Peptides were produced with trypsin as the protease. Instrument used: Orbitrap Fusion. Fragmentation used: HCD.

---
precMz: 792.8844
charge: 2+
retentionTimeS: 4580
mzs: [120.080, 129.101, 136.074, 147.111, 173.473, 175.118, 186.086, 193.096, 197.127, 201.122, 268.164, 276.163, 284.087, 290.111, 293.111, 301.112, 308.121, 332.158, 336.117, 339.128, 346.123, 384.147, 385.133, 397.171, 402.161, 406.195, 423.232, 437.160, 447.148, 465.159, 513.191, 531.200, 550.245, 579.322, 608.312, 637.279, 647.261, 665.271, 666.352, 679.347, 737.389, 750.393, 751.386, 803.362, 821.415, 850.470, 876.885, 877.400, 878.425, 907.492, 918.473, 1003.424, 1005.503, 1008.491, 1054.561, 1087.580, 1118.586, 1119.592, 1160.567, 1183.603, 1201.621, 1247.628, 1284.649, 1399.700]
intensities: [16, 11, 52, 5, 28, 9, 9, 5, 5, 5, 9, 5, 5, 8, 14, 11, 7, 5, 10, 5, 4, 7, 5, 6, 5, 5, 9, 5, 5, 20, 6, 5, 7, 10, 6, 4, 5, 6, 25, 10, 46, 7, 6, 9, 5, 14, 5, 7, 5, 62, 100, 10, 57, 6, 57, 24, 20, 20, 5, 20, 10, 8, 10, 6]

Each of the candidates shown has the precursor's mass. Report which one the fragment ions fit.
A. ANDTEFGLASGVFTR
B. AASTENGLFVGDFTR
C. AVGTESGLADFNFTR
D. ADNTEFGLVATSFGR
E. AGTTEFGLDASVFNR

A, namely ANDTEFGLASGVFTR.

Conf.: confident, 99%
Fragment assignments: y1 at 175.118 | y2 at 276.163 | y3 at 423.232 | y5 at 579.322 | y6 at 666.352 | y7 at 737.389 | y8 at 850.470 | y9 at 907.492 | y10 at 1054.561 | y11 at 1183.603 | y12 at 1284.649 | b2 at 186.086 | b3 at 301.112 | b4 at 402.161 | b5 at 531.200 | b3-NH3 at 284.087 | b4-H2O at 384.147 | b4-NH3 at 385.133 | b5-H2O at 513.191 | DTE internal at 346.123 | Imm-F at 120.080